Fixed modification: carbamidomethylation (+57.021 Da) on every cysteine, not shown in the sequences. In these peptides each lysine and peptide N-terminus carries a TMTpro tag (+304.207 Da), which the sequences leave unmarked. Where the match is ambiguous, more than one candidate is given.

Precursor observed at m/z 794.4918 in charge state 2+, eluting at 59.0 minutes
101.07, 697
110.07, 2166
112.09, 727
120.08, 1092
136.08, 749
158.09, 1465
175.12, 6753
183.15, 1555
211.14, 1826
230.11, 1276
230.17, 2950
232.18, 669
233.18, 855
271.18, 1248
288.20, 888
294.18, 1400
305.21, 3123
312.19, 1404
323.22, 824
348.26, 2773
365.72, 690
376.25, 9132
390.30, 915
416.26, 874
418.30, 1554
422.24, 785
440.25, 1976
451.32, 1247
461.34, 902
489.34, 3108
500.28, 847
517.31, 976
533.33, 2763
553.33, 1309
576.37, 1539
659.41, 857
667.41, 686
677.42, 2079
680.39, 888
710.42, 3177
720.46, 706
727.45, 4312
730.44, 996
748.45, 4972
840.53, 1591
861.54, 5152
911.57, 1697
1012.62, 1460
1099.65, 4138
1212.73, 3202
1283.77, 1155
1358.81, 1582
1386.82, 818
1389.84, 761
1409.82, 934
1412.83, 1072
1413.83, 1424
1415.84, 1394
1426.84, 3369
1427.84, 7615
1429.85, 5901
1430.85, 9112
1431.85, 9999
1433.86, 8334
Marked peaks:
175.12,y1
288.20,y2
416.26,y3
517.31,y4
727.45,y6
840.53,y7
911.57,y8
1012.62,y9
1099.65,y10
1212.73,y11
376.25,b1
489.34,b2
576.37,b3
677.42,b4
748.45,b5
861.54,b6
158.09,y1-NH3
271.18,y2-NH3
500.28,y4-NH3
710.42,y6-NH3
659.41,b4-H2O
730.44,b5-H2O
348.26,a1
461.34,a2
720.46,a5
183.15,internal LP-CO
211.14,internal LP
230.11,internal TQ
294.18,internal PLT-H2O
312.19,internal PLT
440.25,internal PLTQ
553.33,internal PLTQL
101.07,Imm-Q
112.09,Imm-R-NH3
305.21,cleaved tag
Top hit: AISTALPLTQLR
Posterior probability: 99%
Modified residues: only the fixed ones
Precursor mass error: +0.6 ppm
Intensity explained: 53%
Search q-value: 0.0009
From protein: Cytoplasmic dynein 1 heavy chain 1 (DYNC1H1, Q14204)
Neutral mass: 1586.969 Da
Termini: one end was not made by the enzyme

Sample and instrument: The origin of the sample is Homo sapiens. Peptides were produced with trypsin as the protease. For these measurements the instrument was Q Exactive and fragmentation was done by HCD.